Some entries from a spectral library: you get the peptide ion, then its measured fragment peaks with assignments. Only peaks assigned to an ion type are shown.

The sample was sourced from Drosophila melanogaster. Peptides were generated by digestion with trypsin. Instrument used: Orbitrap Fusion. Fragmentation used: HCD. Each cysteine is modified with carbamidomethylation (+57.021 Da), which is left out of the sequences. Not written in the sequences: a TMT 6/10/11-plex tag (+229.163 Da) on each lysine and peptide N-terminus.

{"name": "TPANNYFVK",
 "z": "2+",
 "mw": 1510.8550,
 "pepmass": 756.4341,
 "mzs": [136.075,230.170,283.139,303.222,331.218,376.275,475.344,622.412,727.392,785.478,890.460,891.459,1013.560,1164.625],
 "intensities": [141,999,63,258,378,459,179,168,83,78,66,73,68,73],
 "label": ["imm. Y","intact tag","internal PAN","a1","b1","y1","y2","y3","b5","y4","b6","b6+i","y6","y8-NH3"]}
Certainty: firm

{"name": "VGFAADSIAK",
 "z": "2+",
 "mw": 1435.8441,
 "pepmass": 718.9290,
 "mzs": [120.081,230.170,276.134,301.243,329.238,376.275,386.259,447.312,505.334,533.328,560.397,576.370,604.365,647.429,675.402,762.455,790.429,833.490,849.465,859.450,877.461,904.530,962.550,972.533,990.543,1051.599,1061.581,1090.612,1108.618],
 "intensities": [25,999,22,244,232,272,173,245,141,182,77,49,163,364,88,102,406,107,35,46,249,131,59,39,106,51,112,17,247],
 "label": ["imm. F","intact tag","internal GFA","a1","b1","y1","b2","y2","a3","b3","y3","a4","b4","y4","b5","y5","b6","y6","a7","b7-H2O","b7","y7","a8","b8-H2O","b8","y8","b9","y9-H2O","y9"]}
Certainty: firm

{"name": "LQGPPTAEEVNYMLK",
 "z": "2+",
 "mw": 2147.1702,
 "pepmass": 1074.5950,
 "mzs": [230.169,315.259,343.253,376.275,471.314,528.335,620.401,783.463,823.490,897.506,996.576,1023.563,1125.618,1152.611,1523.796],
 "intensities": [999,188,500,409,419,160,197,165,112,213,160,98,124,121,135],
 "label": ["intact tag","a1","b1","y1","b2","b3","y3","y4","b6","y5","y6","b8","y7","b9","y11"]}
Certainty: firm